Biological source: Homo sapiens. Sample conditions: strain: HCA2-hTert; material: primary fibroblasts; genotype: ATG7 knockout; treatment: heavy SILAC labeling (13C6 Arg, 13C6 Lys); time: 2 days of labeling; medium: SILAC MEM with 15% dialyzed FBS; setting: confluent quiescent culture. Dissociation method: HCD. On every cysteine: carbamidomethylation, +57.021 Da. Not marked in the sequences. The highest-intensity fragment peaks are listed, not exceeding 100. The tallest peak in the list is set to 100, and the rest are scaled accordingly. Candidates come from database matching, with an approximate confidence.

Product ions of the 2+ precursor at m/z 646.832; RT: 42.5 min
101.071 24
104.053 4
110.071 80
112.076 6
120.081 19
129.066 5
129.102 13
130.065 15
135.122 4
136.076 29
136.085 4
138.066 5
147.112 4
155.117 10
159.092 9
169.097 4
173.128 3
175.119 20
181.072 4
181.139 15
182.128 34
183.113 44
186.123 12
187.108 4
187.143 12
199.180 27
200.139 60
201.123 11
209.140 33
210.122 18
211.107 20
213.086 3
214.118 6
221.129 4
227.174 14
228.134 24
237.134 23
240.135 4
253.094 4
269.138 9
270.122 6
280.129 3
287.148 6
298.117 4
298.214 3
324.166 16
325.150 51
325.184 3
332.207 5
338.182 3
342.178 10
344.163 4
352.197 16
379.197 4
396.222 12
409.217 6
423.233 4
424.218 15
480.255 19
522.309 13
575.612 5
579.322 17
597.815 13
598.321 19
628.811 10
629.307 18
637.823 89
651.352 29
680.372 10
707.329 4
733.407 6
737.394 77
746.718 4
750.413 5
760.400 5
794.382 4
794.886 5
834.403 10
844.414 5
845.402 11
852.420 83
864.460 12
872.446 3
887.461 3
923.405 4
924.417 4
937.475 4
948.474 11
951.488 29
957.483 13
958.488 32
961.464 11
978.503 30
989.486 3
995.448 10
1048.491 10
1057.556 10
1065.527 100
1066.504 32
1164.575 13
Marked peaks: 175.119 [y1 +R], 338.182 [y2 +Y], 409.217 [y3 +A], 480.255 [y4 +A], 579.322 [y5 +V], 680.372 [y6 +T], 737.394 [y7 +G], 852.420 [y8 +D], 951.488 [y9 +V], 1065.527 [y10 +N], 228.134 [b2 +QV], 342.178 [b3 +N], 834.403 [y8-H2O], 210.122 [b2-H2O], 211.107 [b2-NH3], 324.166 [b3-H2O], 325.150 [b3-NH3], 423.233 [b4-H2O], 424.218 [b4-NH3], 937.475 [b10-H2O], 101.071 [a1], 200.139 [a2], 637.823 [precursor-H2O^2], 173.128 [int TV-CO], 183.113 [int TV-H2O], 186.123 [int VN-CO], 201.123 [int TV], 214.118 [int VN], 136.076 [imm. Y]
Top hit: QVNVDGTVAAYR, very strong, 99%
Modifications: none | Molecular formula: C55H89N17O19 | Theoretical neutral mass: 1291.6521 Da | Matched intensity: 51% | Bond coverage: 10 of 11 | Source protein: Protein O-glucosyltransferase 3 (POGLUT3, Q7Z4H8) | Observed mass: 1291.649 Da | Stretches of unproven order: Q1-V2